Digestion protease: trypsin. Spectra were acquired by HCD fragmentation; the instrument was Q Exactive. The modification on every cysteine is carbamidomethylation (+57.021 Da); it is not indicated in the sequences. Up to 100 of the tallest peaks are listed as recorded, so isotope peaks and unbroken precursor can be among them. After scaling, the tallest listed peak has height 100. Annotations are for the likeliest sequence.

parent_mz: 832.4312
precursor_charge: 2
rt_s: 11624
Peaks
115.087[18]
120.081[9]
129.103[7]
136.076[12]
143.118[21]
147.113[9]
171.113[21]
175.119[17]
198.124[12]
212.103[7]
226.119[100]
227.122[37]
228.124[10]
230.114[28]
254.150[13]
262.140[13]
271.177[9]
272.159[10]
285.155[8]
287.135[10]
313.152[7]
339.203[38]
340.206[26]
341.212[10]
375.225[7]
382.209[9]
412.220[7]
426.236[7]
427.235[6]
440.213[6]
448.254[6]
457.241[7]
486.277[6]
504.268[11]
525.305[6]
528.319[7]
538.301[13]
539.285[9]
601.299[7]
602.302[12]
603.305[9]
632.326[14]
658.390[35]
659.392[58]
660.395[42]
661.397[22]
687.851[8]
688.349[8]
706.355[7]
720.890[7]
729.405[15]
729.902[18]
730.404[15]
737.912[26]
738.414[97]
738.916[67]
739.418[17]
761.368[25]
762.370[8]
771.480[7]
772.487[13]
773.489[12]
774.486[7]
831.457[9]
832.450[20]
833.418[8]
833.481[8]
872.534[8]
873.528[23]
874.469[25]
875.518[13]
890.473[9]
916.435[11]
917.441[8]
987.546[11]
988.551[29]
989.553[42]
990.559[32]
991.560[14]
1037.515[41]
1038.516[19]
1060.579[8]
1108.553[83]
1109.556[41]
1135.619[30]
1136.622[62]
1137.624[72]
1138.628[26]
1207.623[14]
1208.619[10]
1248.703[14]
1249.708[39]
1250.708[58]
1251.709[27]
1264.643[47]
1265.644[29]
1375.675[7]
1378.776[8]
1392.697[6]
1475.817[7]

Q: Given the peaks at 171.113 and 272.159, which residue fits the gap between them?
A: Gap of 101.046 observed, consistent with residue mass 101.048 for threonine (T).

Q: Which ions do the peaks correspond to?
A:
y1 147.113
y2 262.140
y3 375.225
y4 504.268
y5 632.326
y6 761.368
y8 1037.515
y9 1108.553
y10 1207.623
y11 1264.643
y12 1392.697
b2 171.113
b3 272.159
b5 457.241
y1-H2O 129.103
y12-NH3 1375.675
y12-H2O^2 687.851
b3-H2O 254.150
b4-H2O 382.209
b5-NH3 440.213
b6-H2O 538.301
b6-NH3 539.285
a2 143.118
int. QGV 285.155
int. TQG 287.135
imm(Y) 136.076
y12-H2O^2 13C 688.349
y6 13C 762.370
y8 13C 1038.516
y9 13C 1109.556
y10 13C 1208.619
y11 13C 1265.644

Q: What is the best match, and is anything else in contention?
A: GLTQGVAYLEQEIDK (0.99)

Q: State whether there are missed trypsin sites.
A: The peptide contains none.

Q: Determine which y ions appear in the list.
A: y1, y2, y3, y4, y5, y6, y8, y9, y10, y11 and y12.

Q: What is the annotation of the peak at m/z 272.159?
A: m/z 272.159 is identified as b3, representing the first 3 residues (GLT), charge 1+.